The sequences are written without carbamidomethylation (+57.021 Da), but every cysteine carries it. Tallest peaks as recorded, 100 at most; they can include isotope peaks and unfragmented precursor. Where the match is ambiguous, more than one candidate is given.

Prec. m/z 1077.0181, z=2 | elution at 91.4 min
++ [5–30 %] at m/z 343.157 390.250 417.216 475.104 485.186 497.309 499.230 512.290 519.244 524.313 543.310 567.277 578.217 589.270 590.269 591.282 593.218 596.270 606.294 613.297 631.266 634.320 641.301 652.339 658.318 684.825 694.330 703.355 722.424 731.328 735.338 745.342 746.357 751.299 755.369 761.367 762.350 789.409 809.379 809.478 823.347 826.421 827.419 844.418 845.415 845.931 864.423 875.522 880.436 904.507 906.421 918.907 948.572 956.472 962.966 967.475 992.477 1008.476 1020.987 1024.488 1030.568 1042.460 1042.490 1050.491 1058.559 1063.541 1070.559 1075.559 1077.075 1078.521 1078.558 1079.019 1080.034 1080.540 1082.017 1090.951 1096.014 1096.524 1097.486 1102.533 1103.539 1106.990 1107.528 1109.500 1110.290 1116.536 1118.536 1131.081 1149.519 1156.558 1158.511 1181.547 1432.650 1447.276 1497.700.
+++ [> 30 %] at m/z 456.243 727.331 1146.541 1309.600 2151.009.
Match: DINLMASVYPELNYYGYK 0.90
Mods: none | Molecular formula: C100H145N21O30S | Calculated monoisotopic mass: 2152.0187 Da | Bonds covered: 7 of 17 | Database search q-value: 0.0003 | Measured neutral mass: 2152.022 Da
Peak labels:
343.157 → b(3)
456.243 → b(4)
658.318 → b(6)
727.331 → b(7)-H2O
745.342 → b(7)
844.418 → b(8)
845.415 → b(8) isotope
962.966 → y(16)(2+)
1146.541 → y(9)
1309.600 → y(10)

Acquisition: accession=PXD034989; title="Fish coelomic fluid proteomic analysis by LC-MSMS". Enzyme: trypsin. Instrument of acquisition: timsTOF Pro.